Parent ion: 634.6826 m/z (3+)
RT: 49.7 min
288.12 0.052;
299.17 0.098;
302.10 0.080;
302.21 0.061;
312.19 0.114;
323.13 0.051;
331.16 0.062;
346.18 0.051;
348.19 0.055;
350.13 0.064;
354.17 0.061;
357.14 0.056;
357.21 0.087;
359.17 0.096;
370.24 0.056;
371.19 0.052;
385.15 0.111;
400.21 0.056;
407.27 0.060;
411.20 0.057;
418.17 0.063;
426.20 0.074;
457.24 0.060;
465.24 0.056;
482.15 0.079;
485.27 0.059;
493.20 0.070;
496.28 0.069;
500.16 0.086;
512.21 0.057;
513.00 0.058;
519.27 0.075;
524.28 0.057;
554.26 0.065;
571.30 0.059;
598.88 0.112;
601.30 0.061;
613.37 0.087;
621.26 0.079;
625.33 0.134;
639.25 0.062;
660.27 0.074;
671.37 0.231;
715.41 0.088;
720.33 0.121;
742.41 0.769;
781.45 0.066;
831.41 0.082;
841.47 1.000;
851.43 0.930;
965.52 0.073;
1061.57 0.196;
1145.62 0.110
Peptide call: KLQSDVAVPIPEEHQVL
P(correct): 90%
Intensity explained: 55%
Protein match: Quinone oxidoreductase (Cadr_000014121, A0A5N4DC79)
Position in protein: 23-39
Species: Camelus dromedarius
Observed mass: 1901.026 Da
Ions assigned:
- y4, 496.28
- y5, 625.33
- y7, 851.43
- y9, 1061.57
- b3, 370.24
- b6, 671.37
- b7, 742.41
- b8, 841.47
- internal PEEH, 493.20
- internal PEEHQ, 621.26
- internal PEEHQV, 720.33

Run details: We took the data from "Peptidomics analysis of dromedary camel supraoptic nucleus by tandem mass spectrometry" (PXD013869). Species sampled: Camelus dromedarius. Seasonal peptidomics of the dromedary camel supraoptic nucleus, part of a study linking hypothalamo-neurohypophyseal system adaptation to summer dehydration. Tissue extracts from summer (n=3) and winter (n=4) animals were pooled by season, fractionated by HPLC, and peptide-containing fractions were characterized by LC-MS/MS for qualitative comparison. Supraoptic nucleus extracted in aqueous 2,5-dihydroxybenzoic acid; extracts pooled by season, fractionated on C18 HPLC (HFBA) every 2 min; selected fractions analysed by nano-LC (PepMap C18, formic acid/acetonitrile) MS/MS on Bruker Impact HD with CaptiveSpray. The sample: run type: fraction series; material: supraoptic nucleus; setting: winter; extract: aqueous 2,5-dihydroxybenzoic acid extract, C18 HPLC fraction. The analysis was done without digesting the sample with a protease. The instrument was impact HD.